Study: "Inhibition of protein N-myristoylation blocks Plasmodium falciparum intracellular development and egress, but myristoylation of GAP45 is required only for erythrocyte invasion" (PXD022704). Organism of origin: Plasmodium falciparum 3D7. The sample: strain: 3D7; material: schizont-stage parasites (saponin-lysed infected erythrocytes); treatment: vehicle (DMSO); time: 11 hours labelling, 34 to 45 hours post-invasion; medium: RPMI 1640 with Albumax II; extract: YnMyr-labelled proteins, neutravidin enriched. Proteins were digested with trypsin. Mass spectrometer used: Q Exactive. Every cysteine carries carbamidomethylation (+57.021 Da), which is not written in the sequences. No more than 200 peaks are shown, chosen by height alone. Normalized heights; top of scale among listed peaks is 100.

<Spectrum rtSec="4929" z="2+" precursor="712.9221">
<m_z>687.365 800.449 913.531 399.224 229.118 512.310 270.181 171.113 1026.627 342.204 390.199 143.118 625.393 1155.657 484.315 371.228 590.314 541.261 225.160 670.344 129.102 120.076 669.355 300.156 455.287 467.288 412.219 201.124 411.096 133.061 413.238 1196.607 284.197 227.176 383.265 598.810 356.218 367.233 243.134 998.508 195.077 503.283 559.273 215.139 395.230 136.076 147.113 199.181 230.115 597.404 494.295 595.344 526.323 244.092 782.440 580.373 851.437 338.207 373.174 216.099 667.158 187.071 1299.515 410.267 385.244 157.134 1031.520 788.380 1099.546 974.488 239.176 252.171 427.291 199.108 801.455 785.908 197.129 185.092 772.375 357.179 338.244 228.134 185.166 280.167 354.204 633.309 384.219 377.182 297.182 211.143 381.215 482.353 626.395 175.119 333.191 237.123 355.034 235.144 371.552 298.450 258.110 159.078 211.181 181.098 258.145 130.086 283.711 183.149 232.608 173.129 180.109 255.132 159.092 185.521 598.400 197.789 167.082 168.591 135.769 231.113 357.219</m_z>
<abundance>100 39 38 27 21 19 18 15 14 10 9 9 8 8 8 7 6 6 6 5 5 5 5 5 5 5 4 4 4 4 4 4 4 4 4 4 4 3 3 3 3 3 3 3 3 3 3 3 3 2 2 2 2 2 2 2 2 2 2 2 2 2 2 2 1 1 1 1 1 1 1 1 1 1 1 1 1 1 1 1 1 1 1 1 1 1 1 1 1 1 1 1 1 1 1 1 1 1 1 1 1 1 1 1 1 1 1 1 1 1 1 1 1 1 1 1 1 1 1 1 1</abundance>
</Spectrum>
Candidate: GIVEIIIPSLNEK, probability 99%
Calculated monoisotopic mass: 1423.8286 Da; Explained intensity: 78%; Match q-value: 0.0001; Source protein: Merozoite surface protein P12 (PF12, C6KSX0); Organism: Plasmodium falciparum; Neutral mass: 1423.830 Da
Annotated peaks:
687.37,y(6)
800.45,y(7)
913.53,y(8)
399.22,b(4)
229.12,internal VE
512.31,b(5)
270.18,b(3)
171.11,b(2)
1026.63,y(9)
342.20,internal IVE
390.20,y(3)
143.12,a(2)
625.39,b(6)
1155.66,y(10)
484.32,a(5)
371.23,a(4)
590.31,y(5)
541.26,internal PSLNE
670.34,y(6)-NH3
129.10,y(1)-H2O
669.36,y(6)-H2O
455.29,internal IVEI
412.22,internal PSLN
201.12,internal SL
227.18,internal II
356.22,internal EII
243.13,internal EI
503.28,y(4)
215.14,internal EI-CO
147.11,y(1)
199.18,internal II-CO
494.30,b(5)-H2O
244.09,internal NE
782.44,y(7)-H2O
338.21,internal EII-H2O
373.17,y(3)-NH3
216.10,internal NE-CO
252.17,b(3)-H2O
801.46,y(7) 13C
185.09,internal PS
357.18,internal LNE
228.13,internal LN
211.14,internal IP
381.22,b(4)-H2O
626.40,b(6) 13C
258.15,y(2)-H2O
130.09,y(1)-NH3
183.15,internal IP-CO
173.13,internal SL-CO
167.08,internal PS-H2O
357.22,internal EII 13C